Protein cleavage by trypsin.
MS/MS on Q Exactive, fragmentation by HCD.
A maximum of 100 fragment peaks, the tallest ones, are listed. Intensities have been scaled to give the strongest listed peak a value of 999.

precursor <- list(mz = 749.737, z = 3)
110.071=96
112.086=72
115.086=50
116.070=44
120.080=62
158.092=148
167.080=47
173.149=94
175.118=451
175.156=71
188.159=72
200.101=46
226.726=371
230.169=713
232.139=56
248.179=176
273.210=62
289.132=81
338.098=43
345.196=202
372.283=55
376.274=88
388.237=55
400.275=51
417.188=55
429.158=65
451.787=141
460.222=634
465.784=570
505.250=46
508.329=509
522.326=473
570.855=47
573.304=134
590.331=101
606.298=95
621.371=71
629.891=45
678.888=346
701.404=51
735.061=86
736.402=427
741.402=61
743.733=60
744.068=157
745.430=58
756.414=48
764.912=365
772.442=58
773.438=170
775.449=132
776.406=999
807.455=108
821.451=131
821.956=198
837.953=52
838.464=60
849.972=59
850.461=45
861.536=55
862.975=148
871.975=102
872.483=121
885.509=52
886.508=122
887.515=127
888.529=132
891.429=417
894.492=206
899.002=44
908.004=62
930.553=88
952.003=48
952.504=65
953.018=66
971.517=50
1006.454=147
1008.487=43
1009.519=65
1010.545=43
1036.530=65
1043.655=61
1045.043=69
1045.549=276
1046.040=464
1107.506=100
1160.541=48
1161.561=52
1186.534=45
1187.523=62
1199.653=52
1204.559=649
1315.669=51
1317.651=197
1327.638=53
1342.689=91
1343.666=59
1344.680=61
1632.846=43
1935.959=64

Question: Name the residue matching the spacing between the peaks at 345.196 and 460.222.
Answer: The gap is 115.026, which matches aspartate (D), residue mass 115.027.

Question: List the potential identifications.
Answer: (tmt)-DDLK(tmt)LPTDDGLTAQMR [very high, 99%]

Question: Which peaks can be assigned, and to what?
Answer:
* 112.086 = immonium R-NH3
* 158.092 = y(1)-NH3
* 175.118 = y(1)
* 200.101 = int AQ
* 230.169 = tag ion
* 289.132 = y(2)-NH3
* 345.196 = b(1)
* 417.188 = y(3)-NH3
* 429.158 = int PTDD
* 460.222 = b(2)
* 465.784 = b(4)++
* 505.250 = y(4)
* 522.326 = b(5)++
* 570.855 = b(6)++
* 573.304 = b(3)
* 606.298 = y(5)
* 621.371 = b(7)++
* 678.888 = b(8)++
* 736.402 = b(9)++
* 743.733 = prec-H2O+++
* 744.068 = prec-NH3+++
* 764.912 = b(10)++
* 776.406 = y(7)
* 821.451 = b(11)++
* 821.956 = b(11)++ iso1
* 837.953 = y(13)++
* 838.464 = y(13)++ iso1
* 862.975 = b(12)-H2O++
* 871.975 = b(12)++
* 872.483 = b(12)++ iso1
* 891.429 = y(8)
* 894.492 = y(14)++
* 930.553 = b(4)
* 952.003 = y(15)++
* 952.504 = y(15)++ iso1
* 953.018 = y(15)++ iso2
* 971.517 = b(14)++
* 1006.454 = y(9)
* 1043.655 = b(5)
* 1107.506 = y(10)
* 1186.534 = y(11)-H2O
* 1187.523 = y(11)-NH3
* 1204.559 = y(11)
* 1317.651 = y(12)

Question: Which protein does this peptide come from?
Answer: Eukaryotic translation initiation factor 5A-2 (ELF5A-2, Q93VP3), residues 112 to 127; number of other genes with the same peptide: 2.

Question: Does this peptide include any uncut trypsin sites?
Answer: Uncut after K4; total 1.